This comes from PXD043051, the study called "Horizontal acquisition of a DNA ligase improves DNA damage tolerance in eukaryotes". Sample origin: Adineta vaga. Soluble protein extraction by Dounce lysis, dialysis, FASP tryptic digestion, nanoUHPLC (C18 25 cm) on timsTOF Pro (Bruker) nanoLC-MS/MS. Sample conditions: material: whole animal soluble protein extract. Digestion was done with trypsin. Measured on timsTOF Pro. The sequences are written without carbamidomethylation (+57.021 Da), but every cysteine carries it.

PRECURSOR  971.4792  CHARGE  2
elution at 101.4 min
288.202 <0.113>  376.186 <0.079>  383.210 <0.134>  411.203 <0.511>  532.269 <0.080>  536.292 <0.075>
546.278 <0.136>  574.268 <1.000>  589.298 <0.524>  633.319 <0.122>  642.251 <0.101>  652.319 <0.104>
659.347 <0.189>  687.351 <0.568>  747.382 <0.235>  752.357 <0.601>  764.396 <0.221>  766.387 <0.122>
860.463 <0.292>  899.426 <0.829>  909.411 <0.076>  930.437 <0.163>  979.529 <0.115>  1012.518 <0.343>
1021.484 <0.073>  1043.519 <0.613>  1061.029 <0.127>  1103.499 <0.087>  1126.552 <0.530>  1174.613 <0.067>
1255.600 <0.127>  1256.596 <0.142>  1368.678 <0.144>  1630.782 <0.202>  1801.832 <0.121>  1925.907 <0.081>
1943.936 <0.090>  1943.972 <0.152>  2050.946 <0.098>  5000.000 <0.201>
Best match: [Gln->pyro-Glu]-QWLYLENIFYGEDIR - low, 50%; else [Gln->pyro-Glu]-QWIYLENIFYGEDIR - low, 50%
The sequence fits with Ile and with Leu.
Peak identities (top candidate): {"b4": 574.268, "y7": 899.426, "b8": 1043.519, "y6": 752.357, "b5": 687.351, "y9": 1126.552, "y5": 589.298, "b3": 411.203, "y8": 1012.518, "b7": 930.437, "y11": 1368.678, "y10 13C": 1256.596, "a3": 383.210, "y10": 1255.600, "y2": 288.202, "y4": 532.269}